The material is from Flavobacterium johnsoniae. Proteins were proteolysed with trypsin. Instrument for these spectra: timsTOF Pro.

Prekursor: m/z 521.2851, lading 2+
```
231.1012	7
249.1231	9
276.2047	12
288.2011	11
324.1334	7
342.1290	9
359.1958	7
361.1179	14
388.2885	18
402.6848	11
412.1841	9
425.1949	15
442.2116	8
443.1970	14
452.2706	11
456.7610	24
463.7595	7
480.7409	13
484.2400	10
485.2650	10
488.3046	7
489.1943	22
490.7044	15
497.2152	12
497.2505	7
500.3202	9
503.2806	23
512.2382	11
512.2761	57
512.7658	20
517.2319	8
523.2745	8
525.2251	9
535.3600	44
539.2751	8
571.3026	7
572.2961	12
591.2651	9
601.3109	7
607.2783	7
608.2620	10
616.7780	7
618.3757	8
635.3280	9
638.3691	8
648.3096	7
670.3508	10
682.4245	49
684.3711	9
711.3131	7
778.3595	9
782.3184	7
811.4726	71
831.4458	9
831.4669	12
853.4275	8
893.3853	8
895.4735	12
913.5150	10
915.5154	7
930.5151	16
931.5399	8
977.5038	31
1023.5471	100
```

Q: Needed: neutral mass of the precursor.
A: Mass (neutral) 1040.556 Da, computed as (m/z − 1.00728) × 2.

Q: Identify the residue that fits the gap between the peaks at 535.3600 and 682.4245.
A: For a gap of 147.0645, the match is phenylalanine (F), with residue mass 147.0684.

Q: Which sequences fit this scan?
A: ETEFFIKK (99%)

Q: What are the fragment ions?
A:
  811.4726 y6
  512.2761 prec-H2O++
  682.4245 y5
  535.3600 y4
  456.7610 y7++
  489.1943 b4-H2O
  512.7658 prec-NH3++
  388.2885 y3
  895.4735 b7
  342.1290 b3-H2O
  231.1012 b2

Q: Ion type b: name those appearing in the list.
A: b2 and b7.

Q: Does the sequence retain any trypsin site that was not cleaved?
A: 1, located after K7.

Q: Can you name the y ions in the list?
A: y3, y4, y5, y6 and y7.